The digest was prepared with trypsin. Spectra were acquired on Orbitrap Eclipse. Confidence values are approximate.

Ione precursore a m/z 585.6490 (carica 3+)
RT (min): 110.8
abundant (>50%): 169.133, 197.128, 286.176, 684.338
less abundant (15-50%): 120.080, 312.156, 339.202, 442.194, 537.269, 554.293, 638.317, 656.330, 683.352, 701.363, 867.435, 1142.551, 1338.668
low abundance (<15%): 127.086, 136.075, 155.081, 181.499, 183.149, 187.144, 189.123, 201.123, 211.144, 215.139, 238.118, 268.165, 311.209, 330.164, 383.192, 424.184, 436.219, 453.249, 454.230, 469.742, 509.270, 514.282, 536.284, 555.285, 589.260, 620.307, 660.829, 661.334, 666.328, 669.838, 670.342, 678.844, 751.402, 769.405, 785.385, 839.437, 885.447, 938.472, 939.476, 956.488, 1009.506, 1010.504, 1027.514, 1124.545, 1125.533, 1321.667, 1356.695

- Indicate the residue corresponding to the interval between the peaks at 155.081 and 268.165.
  Difference 113.084, in line with leucine or isoleucine (L/I) (residue mass 113.084).

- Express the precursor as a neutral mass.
  First m/z − 1.00728, then × 3: 1753.925 Da.

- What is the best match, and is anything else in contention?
  GPLANTFPSAADITLPVA
Reliability: firm

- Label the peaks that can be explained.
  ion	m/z
immonium F	120.08
a(2)	127.09
b(2)	155.08
internal PV-CO	169.13
internal PL-CO	183.15
internal IT-CO	187.14
y(2)	189.12
internal PV	197.13
internal PL	211.14
internal IT	215.14
b(3)	268.17
y(3)	286.18
a(4)	311.21
internal DIT-H2O	312.16
internal DIT	330.16
b(4)	339.20
b(5)-NH3	436.22
internal PSAAD	442.19
b(5)	453.25
b(6)-H2O	536.28
b(6)-NH3	537.27
b(6)	554.29
b(7)-H2O	683.35
b(7)-NH3	684.34
b(7)	701.36
b(9)-H2O	867.44
b(9)	885.45
b(10)-H2O	938.47
b(10)-H2O isotope	939.48
b(10)	956.49
b(11)-H2O	1009.51
b(11)-NH3	1010.50
b(11)	1027.51
b(12)-H2O	1124.55
b(12)-NH3	1125.53
b(12)	1142.55
b(14)-H2O	1338.67
b(14)	1356.70

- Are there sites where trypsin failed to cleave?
  No missed sites.

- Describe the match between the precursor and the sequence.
  Since the calculated m/z is 585.6490, the error works out to +0.1 ppm.

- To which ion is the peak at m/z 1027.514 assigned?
  m/z 1027.514 corresponds to b(11), i.e. the first 11 residues (GPLANTFPSAA), charge 1+.

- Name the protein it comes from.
  Ribosomal protein RPL10 (RPL10, A0A125YSQ4), residues 204 to 221.